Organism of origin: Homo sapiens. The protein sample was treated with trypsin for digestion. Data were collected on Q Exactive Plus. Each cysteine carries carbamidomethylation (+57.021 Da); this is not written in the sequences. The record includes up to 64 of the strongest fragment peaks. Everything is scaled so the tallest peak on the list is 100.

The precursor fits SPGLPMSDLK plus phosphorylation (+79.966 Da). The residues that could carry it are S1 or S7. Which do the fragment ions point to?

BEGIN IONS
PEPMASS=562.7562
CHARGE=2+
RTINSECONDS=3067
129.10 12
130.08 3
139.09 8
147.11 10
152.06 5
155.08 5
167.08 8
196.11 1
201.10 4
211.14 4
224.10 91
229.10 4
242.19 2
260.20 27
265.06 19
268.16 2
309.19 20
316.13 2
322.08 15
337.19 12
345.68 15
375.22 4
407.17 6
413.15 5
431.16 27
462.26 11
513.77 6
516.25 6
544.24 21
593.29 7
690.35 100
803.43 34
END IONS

Site: S1. Peptide: S[Phospho]PGLPMSDLK. The evidence from b2 at 265.06, y6 at 690.35 and y7 at 803.43 fits S1 and not S7.

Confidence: almost certain
Peak assignments: 129.10 y1-18, 130.08 y1-17, 147.11 y1, 155.08 int(PG), 167.08 b2-98, 201.10 int(PM-28), 211.14 int(LP), 224.10 b3-98, 229.10 int(PM), 242.19 y2-18, 260.20 y2, 265.06 b2, 268.16 int(PGL), 316.13 int(PMS), 322.08 b3, 337.19 b4-98, 345.68 y6^2, 375.22 y3, 431.16 int(PMSD), 462.26 y4, 513.77 parent-98^2, 544.24 int(PMSDL), 593.29 y5, 690.35 y6, 803.43 y7